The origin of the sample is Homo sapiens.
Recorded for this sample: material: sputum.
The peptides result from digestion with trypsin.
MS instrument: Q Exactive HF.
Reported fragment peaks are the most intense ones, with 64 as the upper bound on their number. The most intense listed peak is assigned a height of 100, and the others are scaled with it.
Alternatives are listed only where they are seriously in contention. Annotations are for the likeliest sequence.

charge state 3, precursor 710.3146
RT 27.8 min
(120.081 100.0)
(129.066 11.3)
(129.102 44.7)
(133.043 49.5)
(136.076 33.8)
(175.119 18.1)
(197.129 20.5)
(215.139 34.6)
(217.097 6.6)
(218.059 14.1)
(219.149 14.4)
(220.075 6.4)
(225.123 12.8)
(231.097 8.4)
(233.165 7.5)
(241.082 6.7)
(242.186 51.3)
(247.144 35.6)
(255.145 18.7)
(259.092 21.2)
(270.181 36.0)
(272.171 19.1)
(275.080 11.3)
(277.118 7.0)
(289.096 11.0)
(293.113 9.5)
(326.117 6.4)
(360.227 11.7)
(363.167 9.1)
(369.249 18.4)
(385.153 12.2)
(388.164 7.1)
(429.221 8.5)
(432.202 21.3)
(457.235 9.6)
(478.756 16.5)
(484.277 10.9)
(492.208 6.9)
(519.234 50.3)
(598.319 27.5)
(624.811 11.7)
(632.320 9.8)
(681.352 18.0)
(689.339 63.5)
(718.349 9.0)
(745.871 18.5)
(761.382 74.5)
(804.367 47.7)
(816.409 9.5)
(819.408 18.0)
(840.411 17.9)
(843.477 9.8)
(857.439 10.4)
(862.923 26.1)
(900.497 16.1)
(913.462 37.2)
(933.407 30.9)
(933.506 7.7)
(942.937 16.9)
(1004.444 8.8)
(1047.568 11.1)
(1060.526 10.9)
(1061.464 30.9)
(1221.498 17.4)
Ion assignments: 175.119 (y(1)), 272.171 (y(2)), 432.202 (y(3)), 519.234 (y(4)), 632.320 (y(5)), 689.339 (y(6)), 804.367 (y(7)), 933.407 (y(8)), 1004.444 (y(9)), 1061.464 (y(10)), 1221.498 (y(11)), 270.181 (b(2)), 369.249 (b(3)), 484.277 (b(4)), 598.319 (b(5)), 761.382 (b(6)), 255.145 (y(2)-NH3), 129.102 (a(1)), 242.186 (a(2)), 129.066 (internal-GA), 218.059 (internal-C[Carbamidomethyl]G), 289.096 (internal-C[Carbamidomethyl]GA), 492.208 (internal-VDNY), 120.081 (immonium F), 133.043 (immonium C(cam)), 136.076 (immonium Y)
Rank 1: [Carbamidomethyl]-VLVDNYFC[Carbamidomethyl]GAEDGLSC[Carbamidomethyl]PR, probability 40%; alternatively something else, probability 60%
Observed mass: 2127.922 Da